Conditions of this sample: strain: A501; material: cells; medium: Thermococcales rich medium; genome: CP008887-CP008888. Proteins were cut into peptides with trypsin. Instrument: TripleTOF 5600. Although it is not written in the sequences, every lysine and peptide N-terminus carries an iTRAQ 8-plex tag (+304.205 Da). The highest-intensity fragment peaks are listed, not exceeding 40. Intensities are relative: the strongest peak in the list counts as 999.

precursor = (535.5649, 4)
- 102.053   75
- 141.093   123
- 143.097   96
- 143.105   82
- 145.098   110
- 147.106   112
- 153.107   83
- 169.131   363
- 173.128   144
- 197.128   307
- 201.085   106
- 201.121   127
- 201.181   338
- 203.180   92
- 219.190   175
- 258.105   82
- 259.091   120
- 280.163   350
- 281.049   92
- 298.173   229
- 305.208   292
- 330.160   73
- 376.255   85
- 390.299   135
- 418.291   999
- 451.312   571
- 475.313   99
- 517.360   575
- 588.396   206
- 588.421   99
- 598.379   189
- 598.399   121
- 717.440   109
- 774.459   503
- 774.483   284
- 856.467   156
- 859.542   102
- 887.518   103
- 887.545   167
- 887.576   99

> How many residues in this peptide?
Residue count: 14.

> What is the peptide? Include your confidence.
IVAEGIPVTVEEFK
Assignment confidence: almost certain

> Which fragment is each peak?
* 418.291 = b1
* 517.360 = b2
* 451.312 = y1
* 774.459 = b5
* 169.131 = int PV-CO
* 280.163 = int PVT-H2O
* 197.128 = int PV
* 305.208 = tag ion
* 298.173 = int PVT
* 588.396 = b3
* 598.379 = y2
* 887.545 = b6
* 856.467 = y4
* 173.128 = int VT-CO
* 390.299 = a1
* 201.121 = int VT
* 259.091 = int EE
* 717.440 = b4
* 201.085 = int AE
* 859.542 = a6
* 258.105 = int AEG
* 102.053 = imm. E
* 330.160 = int TVE